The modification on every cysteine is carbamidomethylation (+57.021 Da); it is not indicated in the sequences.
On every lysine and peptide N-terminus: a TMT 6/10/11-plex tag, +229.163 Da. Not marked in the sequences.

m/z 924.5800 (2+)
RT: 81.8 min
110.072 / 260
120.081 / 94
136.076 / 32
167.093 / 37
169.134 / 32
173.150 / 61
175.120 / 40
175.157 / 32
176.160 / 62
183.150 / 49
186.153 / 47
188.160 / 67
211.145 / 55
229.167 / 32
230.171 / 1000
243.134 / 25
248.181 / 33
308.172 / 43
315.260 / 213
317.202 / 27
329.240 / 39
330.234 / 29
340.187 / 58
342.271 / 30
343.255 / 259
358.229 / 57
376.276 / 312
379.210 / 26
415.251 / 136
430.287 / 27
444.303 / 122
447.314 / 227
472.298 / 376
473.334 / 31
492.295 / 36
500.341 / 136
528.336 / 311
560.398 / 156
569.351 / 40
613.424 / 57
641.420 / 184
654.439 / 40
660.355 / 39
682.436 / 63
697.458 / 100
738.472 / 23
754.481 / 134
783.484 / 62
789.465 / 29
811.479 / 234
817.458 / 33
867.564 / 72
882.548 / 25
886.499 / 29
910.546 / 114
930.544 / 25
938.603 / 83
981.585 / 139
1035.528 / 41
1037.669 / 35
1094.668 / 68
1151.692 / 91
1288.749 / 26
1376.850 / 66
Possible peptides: {"IEPLEVALGHLAK": 0.99}
Molecular formula: C80[13C]8H148N18[15N]2O22; Calculated monoisotopic mass: 1847.1286 Da; Mass error: +9.1 ppm; Share of listed intensity explained: 71%; Bonds covered: 12 of 12; Source protein: Titin (Ttn, A2ASS6); Protein's organism: Mus musculus; Measured neutral mass: 1847.145 Da
Marked peaks: 376.276 = y1; 447.314 = y2; 560.398 = y3; 697.458 = y4; 754.481 = y5; 867.564 = y6; 938.603 = y7; 1037.669 = y8; 1376.850 = y11; 343.255 = b1; 472.298 = b2; 569.351 = b3; 682.436 = b4; 811.479 = b5; 910.546 = b6; 981.585 = b7; 1094.668 = b8; 1151.692 = b9; 1288.749 = b10; 430.287 = y2-NH3; 315.260 = a1; 444.303 = a2; 654.439 = a4; 783.484 = a5; 882.548 = a6; 183.150 = internal PL-CO; 211.145 = internal PL; 243.134 = internal LE; 308.172 = internal LGH; 340.187 = internal EPL; 379.210 = internal ALGH; 110.072 = imm(H); 230.171 = tag ion

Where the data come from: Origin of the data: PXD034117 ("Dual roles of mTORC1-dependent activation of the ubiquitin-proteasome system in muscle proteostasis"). Sample species: Mus musculus. The sample: material: skeletal muscle. enzyme=trypsin. Recorded on Q Exactive HF.